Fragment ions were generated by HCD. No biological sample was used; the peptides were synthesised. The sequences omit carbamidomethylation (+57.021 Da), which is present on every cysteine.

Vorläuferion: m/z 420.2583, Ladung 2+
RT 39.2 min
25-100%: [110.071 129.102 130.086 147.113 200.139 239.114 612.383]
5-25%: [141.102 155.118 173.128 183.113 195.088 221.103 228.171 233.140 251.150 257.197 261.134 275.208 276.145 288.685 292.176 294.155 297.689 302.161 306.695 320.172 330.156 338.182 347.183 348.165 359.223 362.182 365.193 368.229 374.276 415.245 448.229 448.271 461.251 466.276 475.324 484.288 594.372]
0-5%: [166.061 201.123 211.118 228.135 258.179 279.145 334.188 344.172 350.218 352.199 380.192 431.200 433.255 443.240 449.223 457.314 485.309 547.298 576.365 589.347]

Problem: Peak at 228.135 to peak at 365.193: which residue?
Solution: They sit 137.058 apart, and that matches histidine (H) (residue mass 137.059).

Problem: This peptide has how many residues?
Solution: Peptide length = 7 residues.

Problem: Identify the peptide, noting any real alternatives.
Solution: NIHTVKK
Conf.: 0.99

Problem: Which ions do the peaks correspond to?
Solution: 110.071 is imm H; 129.102 is y1-H2O; 130.086 is y1-NH3; 147.113 is y1; 173.128 is internal-TV-CO; 183.113 is internal-TV-H2O; 200.139 is a2; 201.123 is internal-TV; 211.118 is internal-HT-CO; 221.103 is internal-HT-H2O; 228.135 is b2; 228.171 is internal-VK; 239.114 is internal-HT; 251.150 is internal-IH; 257.197 is y2-H2O; 258.179 is y2-NH3; 275.208 is y2; 297.689 is y5-H2O^2+; 306.695 is y5^2+; 320.172 is internal-HTV-H2O; 334.188 is internal-IHT-H2O; 338.182 is internal-HTV; 347.183 is b3-H2O; 348.165 is b3-NH3; 352.199 is internal-IHT; 365.193 is b3; 374.276 is y3; 448.229 is b4-H2O; 457.314 is y4-H2O; 466.276 is internal-HTVK; 475.324 is y4; 547.298 is b5-H2O; 594.372 is y5-H2O; 612.383 is y5

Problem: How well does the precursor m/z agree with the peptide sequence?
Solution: The expected m/z is 420.2585, making the error -0.5 ppm.

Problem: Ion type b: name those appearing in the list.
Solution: b2 and b3.